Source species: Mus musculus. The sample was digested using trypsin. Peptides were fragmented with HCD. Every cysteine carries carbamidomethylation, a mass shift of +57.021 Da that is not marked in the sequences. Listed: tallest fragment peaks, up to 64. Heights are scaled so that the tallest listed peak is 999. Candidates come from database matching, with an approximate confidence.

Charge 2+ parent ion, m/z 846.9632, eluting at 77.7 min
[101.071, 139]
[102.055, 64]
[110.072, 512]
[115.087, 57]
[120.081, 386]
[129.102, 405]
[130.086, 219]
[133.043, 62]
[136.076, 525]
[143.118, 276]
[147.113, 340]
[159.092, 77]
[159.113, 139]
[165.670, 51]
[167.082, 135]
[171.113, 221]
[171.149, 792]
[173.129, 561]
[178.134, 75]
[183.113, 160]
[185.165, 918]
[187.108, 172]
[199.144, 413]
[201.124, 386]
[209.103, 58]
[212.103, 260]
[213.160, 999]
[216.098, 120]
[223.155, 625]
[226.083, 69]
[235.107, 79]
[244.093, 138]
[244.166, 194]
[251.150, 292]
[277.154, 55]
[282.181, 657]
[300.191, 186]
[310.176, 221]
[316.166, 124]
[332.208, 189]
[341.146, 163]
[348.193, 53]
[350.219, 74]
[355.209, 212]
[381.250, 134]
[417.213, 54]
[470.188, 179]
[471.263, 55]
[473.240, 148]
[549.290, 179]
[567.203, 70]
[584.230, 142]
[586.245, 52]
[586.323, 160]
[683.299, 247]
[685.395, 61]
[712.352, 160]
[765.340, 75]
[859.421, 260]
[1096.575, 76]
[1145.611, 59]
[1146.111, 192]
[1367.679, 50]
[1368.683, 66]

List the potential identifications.
IVIPNEENVVIYYK [secure]

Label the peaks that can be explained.
102.055,imm. E
129.102,y1-H2O
130.086,y1-NH3
136.076,imm. Y
147.113,y1
185.165,a2
213.160,b2
310.176,y2
341.146,internal-PNE
470.188,internal-PNEE
473.240,y3
584.230,internal-PNEEN
586.323,y4
683.299,internal-PNEENV
685.395,y5
1367.679,y11
1368.683,y11 iso1
Likely interfering peptide: VVTVFSVADGYSENNVFYGHHAK [z=3] - b2 199.144, b3 300.191, y3 355.209, y5 549.290, y6 712.352, y7 859.421